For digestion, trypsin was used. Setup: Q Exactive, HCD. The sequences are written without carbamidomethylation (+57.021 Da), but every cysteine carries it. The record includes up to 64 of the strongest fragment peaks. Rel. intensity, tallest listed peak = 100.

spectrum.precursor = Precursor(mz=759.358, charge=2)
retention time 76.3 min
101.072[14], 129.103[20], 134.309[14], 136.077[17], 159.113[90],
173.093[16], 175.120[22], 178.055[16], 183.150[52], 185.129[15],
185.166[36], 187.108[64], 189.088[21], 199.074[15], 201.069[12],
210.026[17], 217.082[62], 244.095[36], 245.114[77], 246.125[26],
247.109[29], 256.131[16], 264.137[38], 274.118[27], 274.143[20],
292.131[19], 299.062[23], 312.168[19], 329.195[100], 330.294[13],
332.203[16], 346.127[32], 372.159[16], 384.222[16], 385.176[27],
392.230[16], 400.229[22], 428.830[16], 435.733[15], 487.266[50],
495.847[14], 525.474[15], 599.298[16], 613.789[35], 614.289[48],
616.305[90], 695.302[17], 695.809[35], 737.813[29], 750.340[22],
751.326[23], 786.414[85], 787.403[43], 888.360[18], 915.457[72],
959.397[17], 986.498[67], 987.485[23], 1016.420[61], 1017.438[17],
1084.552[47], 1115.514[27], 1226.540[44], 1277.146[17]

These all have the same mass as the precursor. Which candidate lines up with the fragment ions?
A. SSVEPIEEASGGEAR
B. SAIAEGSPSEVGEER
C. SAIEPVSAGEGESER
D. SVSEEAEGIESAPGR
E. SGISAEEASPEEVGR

Candidate D. Number of matched b and y ions: 3 for A, 2 for B, 1 for C, 11 for D and 1 for E.

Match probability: 0.99
Marked peaks:
175.120  y(1)
329.195  y(3)
400.229  y(4)
487.266  y(5)
616.305  y(6)
786.414  y(8)
915.457  y(9)
986.498  y(10)
1115.514  y(11)
187.108  b(2)
274.143  b(3)
312.168  y(3)-NH3
613.789  y(12)-H2O 2+
614.289  y(12)-NH3 2+
256.131  b(3)-H2O
385.176  b(4)-H2O
159.113  a(2)
750.340  parent-H2O 2+
189.088  internal SE-CO
199.074  internal SE-H2O
217.082  internal SE
346.127  internal SEE